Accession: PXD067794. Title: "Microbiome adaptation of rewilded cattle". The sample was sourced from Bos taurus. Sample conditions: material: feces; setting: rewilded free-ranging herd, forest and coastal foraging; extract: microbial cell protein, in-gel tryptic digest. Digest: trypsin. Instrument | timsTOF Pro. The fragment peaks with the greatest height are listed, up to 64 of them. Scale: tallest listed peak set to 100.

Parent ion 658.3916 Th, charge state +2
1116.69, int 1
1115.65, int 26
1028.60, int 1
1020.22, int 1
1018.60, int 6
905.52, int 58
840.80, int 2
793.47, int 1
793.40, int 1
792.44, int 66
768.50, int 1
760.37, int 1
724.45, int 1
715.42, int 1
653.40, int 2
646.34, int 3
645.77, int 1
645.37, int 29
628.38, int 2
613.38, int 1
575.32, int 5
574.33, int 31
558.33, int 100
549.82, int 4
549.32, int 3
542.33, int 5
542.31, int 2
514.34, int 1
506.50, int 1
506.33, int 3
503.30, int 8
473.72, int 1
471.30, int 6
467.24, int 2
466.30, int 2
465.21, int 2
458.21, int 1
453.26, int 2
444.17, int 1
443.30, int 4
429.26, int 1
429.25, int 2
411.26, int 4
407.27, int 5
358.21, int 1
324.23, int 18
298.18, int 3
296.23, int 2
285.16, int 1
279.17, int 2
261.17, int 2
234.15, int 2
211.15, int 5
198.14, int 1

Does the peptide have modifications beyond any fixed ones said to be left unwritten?
Nope.

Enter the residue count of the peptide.
12 residues.

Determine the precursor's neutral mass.
With 1.00728 as the proton mass, (m/z − 1.00728) × 2 = 1314.769 Da.

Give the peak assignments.
- y4, 503.30
- y5 +A, 574.33
- y6 +A, 645.37
- y7 +F, 792.44
- y8 +L, 905.52
- y8(2+), 453.26
- y9 +I, 1018.60
- y10 +P, 1115.65
- y10(2+), 558.33
- b3 +TVP, 298.18
- b4 +I, 411.26
- y10-H2O(2+), 549.32
- y10-NH3(2+), 549.82
- b5-H2O, 506.33
- b6-H2O, 653.40
- b7-H2O, 724.45
- internal PI, 211.15
- internal PIL, 324.23
- internal PILF, 471.30
- internal PILFA, 542.33

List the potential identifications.
TVPILFAATVQR (confidence 99%)

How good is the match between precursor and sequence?
Taking 658.3903 as the calculated m/z, the error equals +2.0 ppm.

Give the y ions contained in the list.
y4, y5, y6, y7, y8, y9 and y10.

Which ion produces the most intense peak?
The ion y10(2+) accounts for m/z 558.33: the last 10 residues (PILFAATVQR), charge 2+.